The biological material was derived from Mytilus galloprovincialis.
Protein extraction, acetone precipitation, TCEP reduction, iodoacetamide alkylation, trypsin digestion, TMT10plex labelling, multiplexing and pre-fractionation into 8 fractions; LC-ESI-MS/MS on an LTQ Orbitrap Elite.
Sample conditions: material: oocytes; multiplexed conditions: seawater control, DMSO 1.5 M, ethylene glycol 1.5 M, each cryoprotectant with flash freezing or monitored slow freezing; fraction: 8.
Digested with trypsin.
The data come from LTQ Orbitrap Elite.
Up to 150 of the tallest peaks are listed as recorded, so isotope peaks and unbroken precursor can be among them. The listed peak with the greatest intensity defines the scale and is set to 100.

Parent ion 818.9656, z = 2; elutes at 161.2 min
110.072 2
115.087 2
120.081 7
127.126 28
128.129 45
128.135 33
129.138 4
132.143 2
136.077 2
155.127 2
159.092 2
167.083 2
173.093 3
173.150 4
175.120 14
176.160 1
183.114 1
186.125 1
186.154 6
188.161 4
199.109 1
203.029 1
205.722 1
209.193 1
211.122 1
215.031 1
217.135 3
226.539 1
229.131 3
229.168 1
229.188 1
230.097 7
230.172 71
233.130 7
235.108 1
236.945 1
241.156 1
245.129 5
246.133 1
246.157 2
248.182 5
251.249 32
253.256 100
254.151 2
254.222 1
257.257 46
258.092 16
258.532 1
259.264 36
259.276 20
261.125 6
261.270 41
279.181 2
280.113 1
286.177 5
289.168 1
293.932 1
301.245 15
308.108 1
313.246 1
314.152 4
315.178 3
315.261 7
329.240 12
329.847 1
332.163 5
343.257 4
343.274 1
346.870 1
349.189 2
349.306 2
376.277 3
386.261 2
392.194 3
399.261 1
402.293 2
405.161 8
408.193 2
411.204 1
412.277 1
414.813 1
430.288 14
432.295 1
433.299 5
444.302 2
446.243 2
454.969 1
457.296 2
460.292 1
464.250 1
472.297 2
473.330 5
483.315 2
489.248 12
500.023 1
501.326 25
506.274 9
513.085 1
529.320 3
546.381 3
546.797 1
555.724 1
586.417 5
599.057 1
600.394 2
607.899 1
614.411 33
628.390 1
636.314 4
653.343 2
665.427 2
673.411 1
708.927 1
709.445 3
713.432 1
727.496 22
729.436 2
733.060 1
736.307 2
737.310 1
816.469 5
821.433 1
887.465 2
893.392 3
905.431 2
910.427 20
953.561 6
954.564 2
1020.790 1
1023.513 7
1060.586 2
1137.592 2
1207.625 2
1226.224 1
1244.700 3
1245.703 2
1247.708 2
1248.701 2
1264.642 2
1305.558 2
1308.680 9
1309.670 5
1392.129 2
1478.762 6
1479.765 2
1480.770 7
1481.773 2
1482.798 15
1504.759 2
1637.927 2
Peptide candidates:
* [TMT6plex]-VTALIPC[Carbamidomethyl]FPYAR (confidence 99%)
Formula: C74[13C]4H122N17[15N]O18S | Error: +9.6 ppm | Protein: ribose-phosphate diphosphokinase (MGAL_10B054929, A0A8B6BMP0) | Position in protein: 104-115 | Neutral mass: 1635.917 Da | Order not fixed by the main ion series: P6-C7, P9-Y10
Explained peaks:
120.081	immonium F
127.126	tag reporter
128.129	tag reporter
128.135	tag reporter
129.138	tag reporter
136.077	immonium Y
175.120	y1
229.131	y2-NH3
230.172	cleaved tag
246.157	y2
286.177	TAL internal
301.245	a1
329.240	b1
332.163	PYA internal
392.194	y3-NH3
399.261	TALI internal
402.293	a2
405.161	PC[Carbamidomethyl]F internal
408.193	FPY internal
412.277	b2-H2O
430.288	b2
473.330	a3
483.315	b3-H2O
489.248	y4-NH3
501.326	b3
506.274	y4
586.417	a4
614.411	b4
636.314	y5-NH3
653.343	y5
727.496	b5
910.427	y7
1023.513	y8
1207.625	y10
1308.680	y11
Further peaks fit a co-eluting peptide: [TMT6plex]-IEGVTSLK[TMT6plex]DVPFYLGK[TMT6plex] (3+, m/z 818.50): y1 376.277, y2 433.299, b2 472.297, b3 529.320, y3 546.381, b4 628.390, y4 709.445, b5 729.436, b6 816.469